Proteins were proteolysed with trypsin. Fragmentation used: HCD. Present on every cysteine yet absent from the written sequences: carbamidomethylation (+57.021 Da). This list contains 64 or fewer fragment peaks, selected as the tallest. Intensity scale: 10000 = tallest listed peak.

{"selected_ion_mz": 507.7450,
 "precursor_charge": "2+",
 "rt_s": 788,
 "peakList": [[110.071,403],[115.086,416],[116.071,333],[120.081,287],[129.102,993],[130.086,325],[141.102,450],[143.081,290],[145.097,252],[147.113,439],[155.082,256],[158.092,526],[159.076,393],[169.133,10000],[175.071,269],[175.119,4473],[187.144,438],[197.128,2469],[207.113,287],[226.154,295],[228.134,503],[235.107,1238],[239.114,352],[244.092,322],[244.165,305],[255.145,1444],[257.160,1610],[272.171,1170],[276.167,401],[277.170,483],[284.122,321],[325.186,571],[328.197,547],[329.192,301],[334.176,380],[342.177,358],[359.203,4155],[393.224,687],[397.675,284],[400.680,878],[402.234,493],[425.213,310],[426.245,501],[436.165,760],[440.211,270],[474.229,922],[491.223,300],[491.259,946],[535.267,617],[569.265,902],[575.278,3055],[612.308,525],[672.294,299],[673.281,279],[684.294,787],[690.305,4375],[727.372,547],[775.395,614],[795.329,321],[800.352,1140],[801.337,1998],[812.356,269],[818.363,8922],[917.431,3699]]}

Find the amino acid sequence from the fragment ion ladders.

The precursor's neutral mass is 1013.475 Da, given m/z 507.7450 and charge 2+.

y series, reading in from the C-terminus, initial value water plus a proton (19.018):
y1 175.119: +156.101 = R
y2 272.171: +97.052 = P
y3 359.203: +87.032 = S
y4 474.229: +115.026 = D
y5 575.278: +101.049 = T
y6 690.305: +115.027 = D
y7 818.363: +128.058 = Q
y8 917.431: +99.068 = V
Intact peptide (MH+) less the final y ion: 97.05 = P

b series, N-terminal residue first, counted from a proton (1.007):
b2 197.128: +196.121 = a gap (could be P + V, in either order)
b3 325.186: +128.058 = Q
b4 440.211: +115.025 = D

Assigned peptide PVQDTDSPR, theoretical mass 1013.478 Da.

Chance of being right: 0.99
Annotated peaks:
a(2): 169.133
y(7): 818.363
y(1): 175.119
y(6): 690.305
y(3): 359.203
y(8): 917.431
y(5): 575.278
b(2): 197.128
y(7)-NH3: 801.337
y(2)-NH3: 255.145
y(2): 272.171
y(7)-H2O: 800.352
y(4): 474.229
y(7)-H2O²⁺: 400.680
b(3): 325.186
y(1)-NH3: 158.092
VQ internal: 228.134
y(3)-NH3: 342.177
QD internal: 244.092
y(6)-H2O: 672.294
y(6)-NH3: 673.281
b(4): 440.211